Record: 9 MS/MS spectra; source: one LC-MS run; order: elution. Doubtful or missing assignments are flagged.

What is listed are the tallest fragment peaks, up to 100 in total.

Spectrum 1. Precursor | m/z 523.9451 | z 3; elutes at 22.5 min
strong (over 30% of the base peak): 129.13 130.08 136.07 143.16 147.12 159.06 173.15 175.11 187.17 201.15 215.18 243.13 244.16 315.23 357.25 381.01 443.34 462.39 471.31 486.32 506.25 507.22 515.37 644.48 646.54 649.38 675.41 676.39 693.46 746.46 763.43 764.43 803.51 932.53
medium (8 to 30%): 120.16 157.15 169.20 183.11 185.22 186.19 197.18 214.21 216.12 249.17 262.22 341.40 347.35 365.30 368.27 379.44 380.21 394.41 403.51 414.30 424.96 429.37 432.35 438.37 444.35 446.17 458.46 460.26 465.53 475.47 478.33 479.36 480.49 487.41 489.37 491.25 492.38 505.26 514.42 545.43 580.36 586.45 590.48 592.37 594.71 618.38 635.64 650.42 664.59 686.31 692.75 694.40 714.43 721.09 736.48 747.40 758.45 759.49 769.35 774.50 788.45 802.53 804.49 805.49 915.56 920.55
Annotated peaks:
- y1 +K, 147.12
- y3 +PA, 315.23
- y4 +N, 429.37
- y5 +G, 486.32
- y6 +Y, 649.38
- y7 +N, 763.43
- y9(2+) +TI, 489.37
- b5, 478.33
- b7 +GG, 592.37
- b8 +T, 693.46
- b8(2+), 347.35
- b10 +IN, 920.55
- y1-18, 129.13
- b9-18, 788.45
- a2, 143.16
- imm. Y, 136.07
- y6 13C, 650.42
- b8 13C, 694.40
- y7 13C, 764.43
Peptide: AVIHGGGTINYGNPAK via the M+1 peak
Match confidence: 99%

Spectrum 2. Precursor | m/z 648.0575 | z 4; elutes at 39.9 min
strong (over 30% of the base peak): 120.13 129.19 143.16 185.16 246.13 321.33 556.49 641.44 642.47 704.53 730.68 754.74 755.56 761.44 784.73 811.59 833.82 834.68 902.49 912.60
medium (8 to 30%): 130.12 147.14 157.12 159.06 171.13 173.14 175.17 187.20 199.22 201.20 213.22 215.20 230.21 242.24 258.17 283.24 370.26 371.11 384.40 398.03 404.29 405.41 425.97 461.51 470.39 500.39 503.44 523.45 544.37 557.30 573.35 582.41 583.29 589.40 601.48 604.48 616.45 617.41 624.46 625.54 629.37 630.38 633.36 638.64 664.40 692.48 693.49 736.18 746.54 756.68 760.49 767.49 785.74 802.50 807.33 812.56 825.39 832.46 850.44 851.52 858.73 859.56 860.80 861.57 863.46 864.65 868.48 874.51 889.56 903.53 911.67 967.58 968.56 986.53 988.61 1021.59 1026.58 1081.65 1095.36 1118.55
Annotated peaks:
- y1 +R, 175.17
- y3 +ND, 404.29
- y5 +ND, 633.36
- y6 +K, 761.44
- y7 +L, 874.51
- y9 +DE, 1118.55
- y11(2+) +C(+57.02)E, 704.53
- y12(2+) +T, 754.74
- y13(2+) +I, 811.59
- y15(2+) +TV, 911.67
- b4, 470.39
- b7 +SPI, 767.49
- b7(2+), 384.40
- b8 +T, 868.48
- b9 +V, 967.58
- b13(2+), 736.18
- y8-17, 986.53
- b2-18, 258.17
- b8-18, 850.44
- imm. F, 120.13
Peptide: FQGHSPITVITC(+57.02)EDELKNDNDR via the M+1 peak
Match confidence: 99%

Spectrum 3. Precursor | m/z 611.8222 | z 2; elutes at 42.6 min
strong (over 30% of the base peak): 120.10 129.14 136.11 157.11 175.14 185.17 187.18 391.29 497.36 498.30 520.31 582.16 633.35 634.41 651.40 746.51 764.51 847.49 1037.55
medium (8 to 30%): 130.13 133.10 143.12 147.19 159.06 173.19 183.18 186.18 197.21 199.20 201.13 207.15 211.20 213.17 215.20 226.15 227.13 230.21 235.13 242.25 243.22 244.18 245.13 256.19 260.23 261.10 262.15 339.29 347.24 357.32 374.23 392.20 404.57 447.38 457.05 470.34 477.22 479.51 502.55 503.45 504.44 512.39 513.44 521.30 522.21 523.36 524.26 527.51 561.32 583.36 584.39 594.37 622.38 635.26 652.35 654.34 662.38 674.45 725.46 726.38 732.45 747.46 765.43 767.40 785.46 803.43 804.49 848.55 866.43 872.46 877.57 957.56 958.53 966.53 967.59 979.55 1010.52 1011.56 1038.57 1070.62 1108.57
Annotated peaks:
- y1 +K, 147.19
- y2 +I, 260.23
- y5 +GED, 561.32
- y6 +L, 674.45
- y7 +E, 803.43
- y8 +Y, 966.53
- y9 +A, 1037.55
- y10 +A, 1108.57
- b2 +LA, 185.17
- b3 +A, 256.19
- b8, 847.49
- y1-18, 129.14
- y2-18, 242.25
- y2-17, 243.22
- y7-18, 785.46
- a2, 157.11
- a4, 391.29
- imm. Y, 136.11
- b8 13C, 848.55
- y9 13C, 1038.57
Peptide: LAAYELGEDIK via the M+1 peak
Match confidence: 99%

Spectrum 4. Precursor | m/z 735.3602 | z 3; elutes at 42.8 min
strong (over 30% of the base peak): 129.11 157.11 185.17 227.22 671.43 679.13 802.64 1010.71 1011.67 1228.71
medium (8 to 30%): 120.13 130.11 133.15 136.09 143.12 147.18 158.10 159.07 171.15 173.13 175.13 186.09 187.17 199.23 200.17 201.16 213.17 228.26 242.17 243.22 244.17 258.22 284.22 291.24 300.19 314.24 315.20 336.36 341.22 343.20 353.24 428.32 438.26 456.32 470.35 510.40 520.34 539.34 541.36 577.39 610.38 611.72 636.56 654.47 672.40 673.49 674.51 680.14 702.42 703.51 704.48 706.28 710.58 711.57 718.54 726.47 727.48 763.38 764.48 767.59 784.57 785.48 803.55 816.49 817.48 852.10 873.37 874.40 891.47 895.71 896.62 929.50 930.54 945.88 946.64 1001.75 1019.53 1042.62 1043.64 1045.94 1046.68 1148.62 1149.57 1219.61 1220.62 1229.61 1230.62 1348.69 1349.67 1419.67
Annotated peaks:
- y1 +R, 175.13
- y4 +ESE(+57.02), 577.39
- y6 +AD, 763.38
- y7 +Q, 891.47
- y8 +K, 1019.53
- y8(2+), 510.40
- y9 +E, 1148.62
- y10 +A, 1219.61
- y10(2+), 610.38
- y11 +E, 1348.69
- y12 +A, 1419.67
- y12(2+), 710.58
- y14(2+) +AL, 802.64
- y15(2+) +V, 852.10
- y16(2+) +S, 895.71
- y18(2+) +ET, 1010.71
- y19(2+) +A, 1045.94
- b2 +LA, 185.17
- b3 +E, 314.24
- y2-18, 343.20
- y7-18, 873.37
- b7-18, 654.47
- a2 or y1-18, 157.11
- y10 13C, 1220.62
- y11 13C, 1349.67
Peptide: LAETSVALAEAEKQADESE(+57.02)R
Match confidence: 35%
Runners-up: LAETSVALAEAEKQADE(+57.02)SER - 20%; LAETSVALAEAEKQAD(+57.02)ESER - 20%; something unlisted - 25%
Too few site-determining ions to place the modification firmly.

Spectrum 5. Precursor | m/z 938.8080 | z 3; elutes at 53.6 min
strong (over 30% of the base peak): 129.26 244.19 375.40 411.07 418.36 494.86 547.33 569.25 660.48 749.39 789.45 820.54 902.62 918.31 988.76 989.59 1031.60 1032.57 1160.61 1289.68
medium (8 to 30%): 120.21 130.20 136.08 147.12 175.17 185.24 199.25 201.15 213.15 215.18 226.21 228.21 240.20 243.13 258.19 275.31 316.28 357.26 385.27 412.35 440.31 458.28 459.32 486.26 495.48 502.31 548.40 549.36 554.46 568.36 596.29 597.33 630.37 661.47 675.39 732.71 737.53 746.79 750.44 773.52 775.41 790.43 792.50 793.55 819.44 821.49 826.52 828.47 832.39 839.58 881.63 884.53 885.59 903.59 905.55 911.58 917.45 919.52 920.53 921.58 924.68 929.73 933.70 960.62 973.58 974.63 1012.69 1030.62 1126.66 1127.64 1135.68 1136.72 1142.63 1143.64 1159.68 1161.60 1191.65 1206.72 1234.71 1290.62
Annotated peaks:
- y1 +K, 147.12
- y4 +TGI, 418.36
- y5 +E, 547.33
- y6 +L, 660.48
- y7 +I, 773.52
- y8 +E, 902.62
- y9 +Q, 1030.62
- y10 +E, 1159.68
- b2 +RA, 228.21
- b4 +AI, 412.35
- b5 +H, 549.36
- b5(2+), 275.31
- b7(2+) +AE, 375.40
- b8 +A, 820.54
- b8(2+), 411.07
- b9(2+) +P, 459.32
- b10(2+) +A, 494.86
- b11 +F, 1135.68
- b11(2+), 568.36
- b12 +V, 1234.71
- b13(2+) +D, 675.39
- y10-17, 1142.63
- a8, 792.50
- a10, 960.62
- a12, 1206.72
- a1 or y1-18, 129.26
- b10 or y18-18(2+), 988.76
- y9-18 or b19-17(2+), 1012.69
- imm. F, 120.21
- y5 13C, 548.40
- y6 13C, 661.47
- b8 13C, 821.49
- y8 13C, 903.59
- b11 13C, 1136.72
Peptide: RAAIHAEAPAFVDM(+15.99)GTEQEILETGIK via the M+1 peak
Match confidence: 98%

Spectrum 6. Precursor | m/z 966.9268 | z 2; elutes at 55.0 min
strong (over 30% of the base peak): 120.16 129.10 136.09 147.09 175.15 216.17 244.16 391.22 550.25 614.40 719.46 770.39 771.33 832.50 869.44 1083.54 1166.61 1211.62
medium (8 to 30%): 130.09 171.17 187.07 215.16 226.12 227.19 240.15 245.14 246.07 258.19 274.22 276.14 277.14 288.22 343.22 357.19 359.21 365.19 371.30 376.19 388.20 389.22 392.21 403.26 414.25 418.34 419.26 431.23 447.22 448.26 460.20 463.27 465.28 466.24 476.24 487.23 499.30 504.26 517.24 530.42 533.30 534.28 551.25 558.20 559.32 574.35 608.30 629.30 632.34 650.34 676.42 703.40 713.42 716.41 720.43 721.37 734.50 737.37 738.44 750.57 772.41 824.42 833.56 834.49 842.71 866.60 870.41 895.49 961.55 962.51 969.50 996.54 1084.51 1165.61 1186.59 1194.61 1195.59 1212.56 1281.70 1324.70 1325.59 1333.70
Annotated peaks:
- y1 +K, 147.09
- y3 +ND, 376.19
- y4 +S, 463.27
- y5 +S, 550.25
- y6 +Y, 713.42
- y7 +G, 770.39
- y8 +V, 869.44
- y10 +DV, 1083.54
- y11 +Q, 1211.62
- y12 +I, 1324.70
- b2 +NE, 244.16
- b3 +F, 391.22
- b4 +G, 448.26
- b5 +C(+57.02), 608.30
- b6 +I, 721.37
- y1-18, 129.10
- y3-17, 359.21
- y11-17, 1194.61
- b2-18, 226.12
- b4-17, 431.23
- b6-18, 703.40
- a2, 216.17
- y5-17 or y10-18(2+), 533.30
- imm. F, 120.16
- imm. Y, 136.09
- y5 13C, 551.25
- y7 13C, 771.33
- y8 13C, 870.41
- y10 13C, 1084.51
- y11-17 13C, 1195.59
- y11 13C, 1212.56
- y12 13C, 1325.59
Peptide: NEFGC(+57.02)IQDVVGYSSNDK via the M+1 peak
Match confidence: 99%

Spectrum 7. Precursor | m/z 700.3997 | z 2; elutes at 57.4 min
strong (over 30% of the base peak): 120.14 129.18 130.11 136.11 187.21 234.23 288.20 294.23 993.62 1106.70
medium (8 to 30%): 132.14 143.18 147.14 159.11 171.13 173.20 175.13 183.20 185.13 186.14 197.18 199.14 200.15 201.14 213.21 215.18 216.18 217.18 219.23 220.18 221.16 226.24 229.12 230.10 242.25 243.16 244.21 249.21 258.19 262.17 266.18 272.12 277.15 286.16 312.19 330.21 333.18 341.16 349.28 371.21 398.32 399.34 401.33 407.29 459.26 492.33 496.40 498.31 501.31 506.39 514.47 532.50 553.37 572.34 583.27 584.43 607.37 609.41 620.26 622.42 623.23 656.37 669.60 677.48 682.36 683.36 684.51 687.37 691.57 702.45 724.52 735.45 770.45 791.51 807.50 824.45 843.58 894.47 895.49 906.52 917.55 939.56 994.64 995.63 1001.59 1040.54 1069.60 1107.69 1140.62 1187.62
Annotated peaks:
- y1 +K, 147.14
- y3 +TT, 349.28
- y4 +F, 496.40
- y5 +I, 609.41
- y6 +D, 724.52
- y8 +GI, 894.47
- y9 +V, 993.62
- y10 +L, 1106.70
- y11(2+) +H, 622.42
- b2 +(+57.02)-VH, 294.23
- b3 +L, 407.29
- b4 +V, 506.39
- b7 +GID, 791.51
- a1, 129.18
- a2, 266.18
- precursor-18(2+), 691.57
- imm. F, 120.14
- y8 13C, 895.49
- y9 13C, 994.64
- y10 13C, 1107.69
Peptide: (+57.02)-VHLVGIDIFTTK
Match confidence: 70%
Runners-up: VH(+57.02)LVGIDIFTTK - 15%; something unlisted - 15%
Too few site-determining ions to place the modification firmly.

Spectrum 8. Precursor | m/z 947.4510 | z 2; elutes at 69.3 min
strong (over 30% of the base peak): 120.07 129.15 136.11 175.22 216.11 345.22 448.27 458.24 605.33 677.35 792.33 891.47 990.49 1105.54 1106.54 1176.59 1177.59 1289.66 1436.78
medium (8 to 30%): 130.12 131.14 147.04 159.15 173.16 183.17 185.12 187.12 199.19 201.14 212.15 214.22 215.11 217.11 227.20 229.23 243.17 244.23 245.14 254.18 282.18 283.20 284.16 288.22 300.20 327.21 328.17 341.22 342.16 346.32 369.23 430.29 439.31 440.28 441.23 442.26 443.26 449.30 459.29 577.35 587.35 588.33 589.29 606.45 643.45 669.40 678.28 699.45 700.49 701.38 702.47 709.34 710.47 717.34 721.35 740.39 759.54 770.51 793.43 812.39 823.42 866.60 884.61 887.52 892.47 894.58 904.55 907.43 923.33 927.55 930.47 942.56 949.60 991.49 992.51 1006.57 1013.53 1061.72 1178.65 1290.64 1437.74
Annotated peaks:
- y1 +R, 175.22
- y3 +SW, 448.27
- y5 +ND, 677.35
- y6 +D, 792.33
- y7 +V, 891.47
- y8 +V, 990.49
- y9 +D, 1105.54
- y10 +A, 1176.59
- y11 +L, 1289.66
- y12 +F, 1436.78
- b2 +(+57.02)-TG, 216.11
- b3 +E, 345.22
- b4 +I, 458.24
- b5 +F, 605.33
- b8 +LAD, 904.55
- b3-18, 327.21
- b4-18, 440.28
- b5-18, 587.35
- a5, 577.35
- a4 or y3-18, 430.29
- imm. F, 120.07
- b4 13C, 459.29
- b5 13C, 606.45
- y5 13C, 678.28
- y6 13C, 793.43
- y7 13C, 892.47
- y8 13C, 991.49
- y9 13C, 1106.54
- y10 13C, 1177.59
- y11 13C, 1290.64
- y12 13C, 1437.74
Peptide: (+57.02)-TGEIFLADVVDNDSWR
Match confidence: 55%
Runners-up: TGE(+57.02)IFLADVVDNDSWR - 5%; something unlisted - 40%
Too few site-determining ions to place the modification firmly.

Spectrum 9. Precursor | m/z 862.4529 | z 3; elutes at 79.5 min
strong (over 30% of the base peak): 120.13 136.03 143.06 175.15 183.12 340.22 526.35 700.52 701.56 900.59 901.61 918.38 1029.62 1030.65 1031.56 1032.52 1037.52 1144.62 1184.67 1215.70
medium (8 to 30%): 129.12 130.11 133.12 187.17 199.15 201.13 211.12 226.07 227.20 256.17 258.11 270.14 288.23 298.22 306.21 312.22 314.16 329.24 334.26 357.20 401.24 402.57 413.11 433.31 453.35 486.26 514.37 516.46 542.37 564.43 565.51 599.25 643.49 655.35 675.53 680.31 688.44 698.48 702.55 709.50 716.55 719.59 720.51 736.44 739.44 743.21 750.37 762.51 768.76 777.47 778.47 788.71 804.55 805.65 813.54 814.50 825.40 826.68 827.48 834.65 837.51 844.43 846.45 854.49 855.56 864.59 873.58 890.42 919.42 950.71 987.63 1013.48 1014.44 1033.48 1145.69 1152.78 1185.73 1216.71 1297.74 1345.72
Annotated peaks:
- y1 +R, 175.15
- y2 +I, 288.23
- y3 +L, 401.24
- y4 +L, 514.37
- y5 +E, 643.49
- y6 +G, 700.52
- y7 +L, 813.54
- y8 +S, 900.59
- y9 +E, 1029.62
- y10 +D, 1144.62
- y11 +A, 1215.70
- b2 +(+57.02)-IY, 334.26
- b3 +V, 433.31
- b7, 918.38
- b8 +L, 1031.56
- a1, 143.06
- a2, 306.21
- a7, 890.42
- y15(2+) or b14-18(2+), 834.65
- imm. Y, 136.03
- y6 13C, 701.56
- b7 13C, 919.42
- b8 13C, 1032.52
- y10 13C, 1145.69
- y11 13C, 1216.71
Peptide: (+57.02)-IYVNQENLPLEADESLGELLIR
Match confidence: 60%
Runners-up: something unlisted - 40%

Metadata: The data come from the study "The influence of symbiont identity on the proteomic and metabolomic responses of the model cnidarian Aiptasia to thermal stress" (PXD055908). Material from Exaiptasia diaphana was analysed. Recorded for this sample: material: host tissue fraction (symbionts removed). Peptides were produced with trypsin as the protease. For these measurements the instrument was Orbitrap Fusion Lumos and fragmentation was done by HCD. Fragment m/z values are accurate only to about 0.5.